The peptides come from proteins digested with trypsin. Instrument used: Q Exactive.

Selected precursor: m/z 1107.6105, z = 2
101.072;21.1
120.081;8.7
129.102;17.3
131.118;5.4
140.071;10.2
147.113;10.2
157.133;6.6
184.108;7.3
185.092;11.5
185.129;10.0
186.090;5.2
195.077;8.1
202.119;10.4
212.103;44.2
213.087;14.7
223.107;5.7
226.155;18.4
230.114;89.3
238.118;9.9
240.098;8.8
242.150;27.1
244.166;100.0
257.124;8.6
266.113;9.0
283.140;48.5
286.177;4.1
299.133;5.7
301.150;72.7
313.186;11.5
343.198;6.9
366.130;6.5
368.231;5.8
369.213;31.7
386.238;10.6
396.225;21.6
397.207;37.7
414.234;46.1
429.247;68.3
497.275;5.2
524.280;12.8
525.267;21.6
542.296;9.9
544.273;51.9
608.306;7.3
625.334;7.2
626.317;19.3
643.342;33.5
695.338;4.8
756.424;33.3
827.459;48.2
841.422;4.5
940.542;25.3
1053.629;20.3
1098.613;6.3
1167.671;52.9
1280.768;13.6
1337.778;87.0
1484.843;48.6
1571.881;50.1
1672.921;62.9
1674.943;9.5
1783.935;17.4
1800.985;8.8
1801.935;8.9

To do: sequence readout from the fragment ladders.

Precursor m/z = 1107.6105, charge = 2+, neutral mass = 2213.206 Da.

y series | from C-terminus | start H2O + H+ (19.018):
y1 147.113: +128.095 = K
y2 244.166: +97.053 = P
y4 429.247: +185.081 = tentatively A + N, or G + Q, order unknown
y5 544.273: +115.026 = D
y7 756.424: +212.151 = tentatively L/I + V, order unknown
y8 827.459: +71.035 = A
y9 940.542: +113.083 = L/I
y10 1053.629: +113.087 = L/I
y11 1167.671: +114.042 = N
y12 1280.768: +113.097 = L/I
y13 1337.778: +57.010 = G
y14 1484.843: +147.065 = F
y16 1672.921: +188.078 = tentatively G + M, or S + T, order unknown
y17 1800.985: +128.064 = Q
Beyond the last y ion, up to the whole peptide (MH+): 413.23 = a stretch that the mass alone does not identify

b-ion series, N-terminus onward, starting at 1.007 (a proton):
b2 230.114: +229.107 = tentatively Q + T, order unknown
b3 301.150: +71.036 = A
b4 414.234: +113.084 = L/I
b5 542.296: +128.062 = Q
b6 643.342: +101.046 = T
b 1571.881: +928.539 = a stretch that the mass alone does not identify

Across the two ladders, b 643.342 to the complement of y 1484.843: 87.04 = S
Across the two ladders, b 1571.881 to the complement of y 756.424: 113.08 = L/I
Across the two ladders, b 1571.881 to the complement of y 544.273: 99.07 = V

What the steps support is {229.107}ALQTSFGLNLLALVD{185.081}PK; they leave the rest open. L stands for leucine or isoleucine, which have the same mass.

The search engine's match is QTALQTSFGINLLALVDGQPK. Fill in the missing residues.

229.107 = QT (calculated 229.106)
185.081 = GQ (calculated 185.080)
The peptide's calculated mass is 2213.206 Da.

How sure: 0.99
What each peak is: 244.166 = y2, 230.114 = b2, 1337.778 = y13, 301.150 = b3, 429.247 = y4, 1672.921 = y16, 1167.671 = y11, 544.273 = y5, 1571.881 = b15, 1484.843 = y14, 283.140 = b3-H2O, 827.459 = y8, 414.234 = b4, 212.103 = b2-H2O, 397.207 = b4-NH3, 643.342 = b6, 756.424 = y7, 242.150 = int(LQ), 940.542 = y9, 525.267 = b5-NH3, 396.225 = b4-H2O, 101.072 = a1, 1053.629 = y10, 626.317 = b6-NH3, 226.155 = y2-H2O, 129.102 = y1-H2O, 213.087 = b2-NH3, 1280.768 = y12, 524.280 = b5-H2O, 313.186 = int(ALQ), 386.238 = a4, 202.119 = a2, 147.113 = y1, 185.129 = int(AL), 542.296 = b5, 1800.985 = y17, 120.081 = immonium F, 625.334 = b6-H2O, 343.198 = int(LQT), 157.133 = int(AL-CO), 1098.613 = prec-H2O++, 286.177 = int(TAL)